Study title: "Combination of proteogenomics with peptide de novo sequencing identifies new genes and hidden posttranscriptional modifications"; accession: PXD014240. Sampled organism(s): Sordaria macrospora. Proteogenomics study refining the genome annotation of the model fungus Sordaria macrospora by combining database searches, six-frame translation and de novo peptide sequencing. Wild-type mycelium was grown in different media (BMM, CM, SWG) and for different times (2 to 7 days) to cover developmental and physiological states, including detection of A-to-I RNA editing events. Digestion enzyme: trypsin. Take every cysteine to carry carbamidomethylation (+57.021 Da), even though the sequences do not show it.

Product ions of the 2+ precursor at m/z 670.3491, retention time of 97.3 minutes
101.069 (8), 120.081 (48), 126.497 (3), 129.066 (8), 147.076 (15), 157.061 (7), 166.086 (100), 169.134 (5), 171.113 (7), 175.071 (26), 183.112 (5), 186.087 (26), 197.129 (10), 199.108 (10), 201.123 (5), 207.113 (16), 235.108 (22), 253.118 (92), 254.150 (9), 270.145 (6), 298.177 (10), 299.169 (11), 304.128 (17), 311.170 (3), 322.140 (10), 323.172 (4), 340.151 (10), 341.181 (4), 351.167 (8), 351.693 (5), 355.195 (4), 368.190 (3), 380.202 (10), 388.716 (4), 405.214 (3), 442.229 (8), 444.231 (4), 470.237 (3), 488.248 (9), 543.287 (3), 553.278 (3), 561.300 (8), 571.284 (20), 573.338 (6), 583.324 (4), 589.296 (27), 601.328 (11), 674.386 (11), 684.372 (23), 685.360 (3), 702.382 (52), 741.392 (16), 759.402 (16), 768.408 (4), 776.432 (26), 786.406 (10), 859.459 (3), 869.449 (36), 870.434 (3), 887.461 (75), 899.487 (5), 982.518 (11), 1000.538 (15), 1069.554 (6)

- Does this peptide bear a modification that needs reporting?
  None to report.

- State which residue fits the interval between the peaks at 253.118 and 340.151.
  Subtraction gives 87.033, which matches the residue mass of serine (S) (87.032).

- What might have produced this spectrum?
  TPVGSFLGQLSSF, 0.99

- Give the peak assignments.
  imm Q 101.069
imm F 120.081
internal SS-CO 147.076
internal SS-H2O 157.061
y1+ 166.086
internal PV-CO 169.134
a2+ 171.113
internal SS 175.071
internal LS-H2O 183.112
internal GQ 186.087
internal PV 197.129
b2+ 199.108
internal LS 201.123
y2-H2O+ 235.108
y2+ 253.118
internal PVG 254.150
b3+ 298.177
internal LGQ 299.169
y3-H2O+ 322.140
y3+ 340.151
internal PVGS 341.181
b4+ 355.195
internal GSFL 405.214
b5+ 442.229
internal PVGSF 488.248
a6+ 561.300
b6-H2O+ 571.284
b6+ 589.296
a7+ 674.386
b7-H2O+ 684.372
b7+ 702.382
b8-H2O+ 741.392
b8+ 759.402
b9-H2O+ 869.449
b9-NH3+ 870.434
b9+ 887.461
b10+ 1000.538

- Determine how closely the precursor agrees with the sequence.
  With a calculated m/z of 670.3483, the error comes to +1.3 ppm.

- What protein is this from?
  acetyl-CoA C-acetyltransferase (SMACR_05789, A0A8S8ZIR3), residues 16 to 28.

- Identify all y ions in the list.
  y1, y2 and y3.

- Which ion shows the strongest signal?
  m/z 166.086 = y1+; the last residue (F), charge 1+.